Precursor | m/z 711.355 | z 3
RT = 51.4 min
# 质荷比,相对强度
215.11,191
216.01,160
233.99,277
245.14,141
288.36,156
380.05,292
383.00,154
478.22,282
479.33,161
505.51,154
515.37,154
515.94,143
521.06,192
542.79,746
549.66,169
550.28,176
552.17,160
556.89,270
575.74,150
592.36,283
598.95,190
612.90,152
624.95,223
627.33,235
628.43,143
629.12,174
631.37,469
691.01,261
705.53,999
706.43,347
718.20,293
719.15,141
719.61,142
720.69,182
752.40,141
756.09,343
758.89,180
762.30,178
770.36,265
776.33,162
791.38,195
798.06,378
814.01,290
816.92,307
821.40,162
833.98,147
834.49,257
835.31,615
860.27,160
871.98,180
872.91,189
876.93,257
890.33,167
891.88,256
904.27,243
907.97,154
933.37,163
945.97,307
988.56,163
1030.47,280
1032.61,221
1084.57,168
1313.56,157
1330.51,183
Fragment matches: {"a2": 215.11, "b3": 380.05, "y4": 478.22, "y9(2+)": 515.94, "b10-H2O(2+)": 542.79, "y5": 592.36, "y14(2+)": 791.38, "y7": 834.49, "y16(2+)": 876.93, "y8": 933.37, "b9": 988.56, "y9": 1030.47, "y12": 1330.51}
Leading candidate: EIHGDIHEGNPVEINVGFR (prob. 99%)
PTMs: none; Chemical formula: C93H142N28O30; Calculated mass: 2131.0447 Da; Explained intensity: 23%; Bond coverage: 9 of 18; Measured neutral mass: 2131.043 Da; Residues the ladder does not order: E1-H3, G4-D5, I6-H7, E8-G9, E13-I14, V16-R19

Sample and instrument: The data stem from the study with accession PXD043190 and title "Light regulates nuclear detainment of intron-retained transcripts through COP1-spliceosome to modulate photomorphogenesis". The biological material was derived from Arabidopsis thaliana. Conditions of this sample: genotype: DCS6 overexpression (YFP tag); treatment: immunoprecipitation bait DCS6 (YFP tag). The digesting enzyme was trypsin. Fragmentation: HCD; instrument: Orbitrap Fusion. Low-resolution MS/MS; allow 0.5 m/z on fragment masses.